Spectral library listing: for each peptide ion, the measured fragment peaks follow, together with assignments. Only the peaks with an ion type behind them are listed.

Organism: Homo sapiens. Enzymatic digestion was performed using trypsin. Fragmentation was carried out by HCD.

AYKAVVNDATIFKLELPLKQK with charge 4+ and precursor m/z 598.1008
<120.0805, 175> [imm F]
<129.1020, 999> [y1-H2O]
<136.0754, 355> [imm Y]
<143.1174, 113> [int(AV-CO)]
<147.1120, 106> [y1]
<171.1123, 117> [int(AV)]
<187.1435, 167> [int(TI-CO)]
<207.1121, 460> [a2]
<215.1383, 127> [int(TI)]
<230.0761, 105> [int(ND)]
<235.1072, 136> [b2]
<257.1591, 98> [y2-H2O]
<258.1436, 100> [y2-NH3]
<275.1701, 180> [y2]
<276.1700, 229> [int(FK)]
<292.1635, 81> [int(YK)]
<307.2041, 294> [y5²⁺]
<339.2387, 130> [int(PLK)]
<363.7467, 211> [y6²⁺]
<398.2758, 81> [int(KAVV)]
<403.2657, 139> [y3]
<431.2254, 224> [b8²⁺]
<434.2370, 207> [b4]
<467.2944, 102> [int(PLKQ)]
<484.3129, 83> [int(KLEL)]
<486.6399, 105> [y12³⁺]
<505.3086, 74> [a5]
<516.3478, 85> [y4]
<533.3068, 398> [b5]
<548.8588, 134> [y9²⁺]
<593.8453, 74> [p-NH3⁴⁺]
<594.0967, 81> [p-NH3⁴⁺ M+1]
<613.4014, 855> [y5]
<622.3900, 463> [y10²⁺]
<632.3749, 411> [b6]
<678.9330, 322> [y11²⁺]
<719.0969, 79> [y19³⁺]
<719.4333, 145> [y19³⁺ M+1]
<726.4787, 205> [y6]
<729.4568, 783> [y12²⁺]
<764.9744, 273> [y13²⁺]
<822.4877, 264> [y14²⁺]
<833.4436, 85> [a8]
<855.5302, 234> [y7]
<861.4417, 319> [b8]
<870.9974, 114> [y15-NH3²⁺]
<879.5072, 307> [y15²⁺]
<929.0441, 129> [y16²⁺]
<932.4812, 83> [b9]
<968.6100, 310> [y8]
<1096.7032, 114> [y9]
<1243.7705, 74> [y10]
ID confidence: 0.99